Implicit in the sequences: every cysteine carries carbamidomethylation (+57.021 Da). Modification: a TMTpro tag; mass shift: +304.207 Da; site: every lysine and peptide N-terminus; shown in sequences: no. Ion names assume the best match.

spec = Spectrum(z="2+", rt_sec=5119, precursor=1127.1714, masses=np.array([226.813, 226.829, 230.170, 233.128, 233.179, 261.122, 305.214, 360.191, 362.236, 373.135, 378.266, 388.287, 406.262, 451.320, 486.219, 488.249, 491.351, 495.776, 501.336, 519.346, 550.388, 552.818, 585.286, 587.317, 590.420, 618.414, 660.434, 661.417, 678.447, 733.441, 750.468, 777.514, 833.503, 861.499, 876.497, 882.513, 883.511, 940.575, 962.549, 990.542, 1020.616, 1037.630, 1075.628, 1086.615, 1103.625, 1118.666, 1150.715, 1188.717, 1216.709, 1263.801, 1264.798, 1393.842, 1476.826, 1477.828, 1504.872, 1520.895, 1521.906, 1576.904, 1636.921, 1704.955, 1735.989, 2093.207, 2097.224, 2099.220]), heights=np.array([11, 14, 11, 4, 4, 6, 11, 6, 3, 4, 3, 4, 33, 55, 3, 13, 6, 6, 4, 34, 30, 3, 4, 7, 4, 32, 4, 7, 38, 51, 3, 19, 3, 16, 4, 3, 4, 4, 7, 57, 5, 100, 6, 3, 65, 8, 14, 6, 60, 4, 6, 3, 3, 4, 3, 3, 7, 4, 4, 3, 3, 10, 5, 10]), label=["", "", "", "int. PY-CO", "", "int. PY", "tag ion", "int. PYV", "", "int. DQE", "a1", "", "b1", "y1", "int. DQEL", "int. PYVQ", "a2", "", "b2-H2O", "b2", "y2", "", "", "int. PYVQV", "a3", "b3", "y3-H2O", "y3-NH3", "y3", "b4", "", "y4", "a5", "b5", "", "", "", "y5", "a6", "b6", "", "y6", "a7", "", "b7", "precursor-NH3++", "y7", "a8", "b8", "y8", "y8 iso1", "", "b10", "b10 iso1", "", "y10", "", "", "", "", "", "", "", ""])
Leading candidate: TIVDQELLPYVQVK
Probability: 99%
Chemical formula: C92[13C]14H175N19[15N]4O29
Mass error: +0.2 ppm
Intensity explained: 85%
Backbone bonds with an ion: 13 of 13
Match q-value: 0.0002
Neutral mass: 2252.328 Da
Order taken from the database: none

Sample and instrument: Proteolysis was carried out with trypsin. For these measurements the instrument was Orbitrap Fusion Lumos.